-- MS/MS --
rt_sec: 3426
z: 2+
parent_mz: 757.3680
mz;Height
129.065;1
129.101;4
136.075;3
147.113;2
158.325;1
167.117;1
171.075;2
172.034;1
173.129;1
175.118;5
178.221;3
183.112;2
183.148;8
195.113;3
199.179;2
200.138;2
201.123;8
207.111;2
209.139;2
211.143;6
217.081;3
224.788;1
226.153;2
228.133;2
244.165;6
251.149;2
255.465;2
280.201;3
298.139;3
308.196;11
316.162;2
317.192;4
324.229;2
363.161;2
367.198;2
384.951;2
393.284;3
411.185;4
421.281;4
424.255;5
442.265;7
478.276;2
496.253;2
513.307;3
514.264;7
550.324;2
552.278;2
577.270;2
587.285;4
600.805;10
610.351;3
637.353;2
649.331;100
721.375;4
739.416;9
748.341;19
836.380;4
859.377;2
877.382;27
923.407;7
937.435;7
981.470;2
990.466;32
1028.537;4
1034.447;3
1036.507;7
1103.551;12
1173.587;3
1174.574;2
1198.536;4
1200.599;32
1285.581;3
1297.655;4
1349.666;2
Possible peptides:
* TDPPIIEGNMEAAR	firm, 99%
Modified residues: none; Formula: C63H104N18O23S; Theoretical neutral mass: 1512.7242 Da; Precursor error: -1.8 ppm; Intensity explained: 65%; Cleavages seen: 9 of 13; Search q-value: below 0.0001; From protein: Contactin-1 (CNTN1, Q12860); Residues: 654-667; Organism: Homo sapiens; Neutral mass: 1512.721 Da; Order not fixed by the main ion series: T1-D2, G8-N9, M10-E11
Marked peaks: y12++ at 649.331 | y9+ at 990.466 | y11+ at 1200.599 | y8+ at 877.382 | y7+ at 748.341 | y10+ at 1103.551 | internal-PPI at 308.196 | y11++ at 600.805 | internal-PI-CO at 183.148 | internal-PI at 211.143 | y1+ at 175.118 | y12+ at 1297.655 | b4+ at 411.185 | internal-PPII at 421.281 | y3+ at 317.192 | b2+ at 217.081 | internal-PP at 195.113 | internal-PII at 324.229 | y10++ at 552.278 | y5+ at 577.270 | b6+ at 637.353 | y8-H2O+ at 859.377 | internal-PPIIE at 550.324 | internal-PP-CO at 167.117

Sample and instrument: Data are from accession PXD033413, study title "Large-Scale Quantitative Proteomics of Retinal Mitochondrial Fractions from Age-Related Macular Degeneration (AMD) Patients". The sample was obtained from Homo sapiens. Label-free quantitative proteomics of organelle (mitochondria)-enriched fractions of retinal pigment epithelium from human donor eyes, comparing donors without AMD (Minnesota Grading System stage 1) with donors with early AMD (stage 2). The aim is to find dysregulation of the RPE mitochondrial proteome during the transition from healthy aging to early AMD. Sample conditions: material: retinal pigment epithelium, organelle-enriched fraction; clinical group: early AMD (Minnesota Grading System stage 2). Protein digestion was performed with trypsin. The instrument used was Orbitrap Fusion Lumos.